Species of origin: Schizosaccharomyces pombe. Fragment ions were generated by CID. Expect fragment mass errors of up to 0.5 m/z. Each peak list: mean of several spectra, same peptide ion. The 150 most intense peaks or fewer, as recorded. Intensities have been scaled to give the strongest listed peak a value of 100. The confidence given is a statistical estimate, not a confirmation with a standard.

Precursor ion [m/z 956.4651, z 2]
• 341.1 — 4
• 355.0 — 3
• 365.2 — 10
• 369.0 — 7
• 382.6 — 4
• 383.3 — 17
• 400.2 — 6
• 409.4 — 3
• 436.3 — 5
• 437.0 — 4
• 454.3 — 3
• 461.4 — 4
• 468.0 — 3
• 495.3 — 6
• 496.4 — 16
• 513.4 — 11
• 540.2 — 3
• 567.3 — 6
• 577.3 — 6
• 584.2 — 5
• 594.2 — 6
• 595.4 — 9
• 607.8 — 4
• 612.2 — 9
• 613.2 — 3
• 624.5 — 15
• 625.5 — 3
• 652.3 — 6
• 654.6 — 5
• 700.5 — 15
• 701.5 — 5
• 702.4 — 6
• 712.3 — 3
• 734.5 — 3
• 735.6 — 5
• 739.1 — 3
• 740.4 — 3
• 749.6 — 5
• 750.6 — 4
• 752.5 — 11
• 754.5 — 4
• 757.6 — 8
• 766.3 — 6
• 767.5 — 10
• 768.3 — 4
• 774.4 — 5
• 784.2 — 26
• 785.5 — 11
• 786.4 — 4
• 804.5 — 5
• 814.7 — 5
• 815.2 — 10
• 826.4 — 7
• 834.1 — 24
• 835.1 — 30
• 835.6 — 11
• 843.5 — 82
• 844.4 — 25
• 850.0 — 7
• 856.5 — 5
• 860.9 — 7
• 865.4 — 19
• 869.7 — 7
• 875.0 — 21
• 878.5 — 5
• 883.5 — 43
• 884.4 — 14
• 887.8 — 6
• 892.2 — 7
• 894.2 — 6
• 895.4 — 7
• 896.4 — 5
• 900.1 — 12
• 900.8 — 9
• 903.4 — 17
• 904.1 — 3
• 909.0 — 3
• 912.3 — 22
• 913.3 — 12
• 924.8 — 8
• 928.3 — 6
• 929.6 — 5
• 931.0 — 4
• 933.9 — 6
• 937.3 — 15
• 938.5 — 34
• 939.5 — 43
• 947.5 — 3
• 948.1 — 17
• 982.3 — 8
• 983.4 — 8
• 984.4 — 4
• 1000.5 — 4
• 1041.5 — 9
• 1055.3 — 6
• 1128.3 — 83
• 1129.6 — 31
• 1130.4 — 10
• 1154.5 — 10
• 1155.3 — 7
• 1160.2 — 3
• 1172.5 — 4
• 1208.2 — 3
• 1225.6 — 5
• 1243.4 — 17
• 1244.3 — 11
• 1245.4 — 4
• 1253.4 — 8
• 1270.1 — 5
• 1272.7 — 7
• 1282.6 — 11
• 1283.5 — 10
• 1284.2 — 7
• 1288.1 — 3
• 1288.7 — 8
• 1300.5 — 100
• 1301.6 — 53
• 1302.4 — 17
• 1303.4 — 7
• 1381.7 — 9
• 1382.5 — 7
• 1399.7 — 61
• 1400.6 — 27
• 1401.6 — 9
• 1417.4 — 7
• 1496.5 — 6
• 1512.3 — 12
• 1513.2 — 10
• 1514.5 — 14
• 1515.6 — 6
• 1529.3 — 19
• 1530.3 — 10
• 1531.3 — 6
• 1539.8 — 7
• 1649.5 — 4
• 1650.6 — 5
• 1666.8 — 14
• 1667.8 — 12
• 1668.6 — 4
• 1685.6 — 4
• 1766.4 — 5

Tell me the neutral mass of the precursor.
Evaluating 2 × (m/z − 1.00728) gives 1910.916 Da.

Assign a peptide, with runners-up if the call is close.
LLGNDVGDSEC(cam)QQIHVK
Probability: 0.99
Also possible: nothing close

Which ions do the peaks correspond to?
  383.3 y3
  496.4 y4
  624.5 y5
  752.5 y6
  912.3 y7
  1041.5 y8
  1128.3 y9
  1243.4 y10
  1300.5 y11
  1399.7 y12
  700.5 y12 2+
  1514.5 y13
  1685.6 y15
  843.5 y15 2+
  900.1 y16 2+
  612.2 b6
  784.2 b8
  1000.5 b10
  1666.8 b15
  883.5 b16 2+
  365.2 y3-H2O
  895.4 y7-NH3
  1496.5 y13-H2O
  594.2 b6-H2O
  652.3 b7-NH3
  766.3 b8-H2O
  982.3 b10-H2O
  983.4 b10-NH3
  584.2 a6
  613.2 b6 isotope
  625.5 y5 isotope
  896.4 y7-NH3 isotope
  913.3 y7 isotope
  984.4 b10-NH3 isotope
  1244.3 y10 isotope
  1301.6 y11 isotope
  1400.6 y12 isotope
  1515.6 y13 isotope
  1667.8 b15 isotope

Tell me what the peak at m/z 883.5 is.
Identity of m/z 883.5: b16 2+ - the first 16 residues (LLGNDVGDSECQQIHV), charge 2+.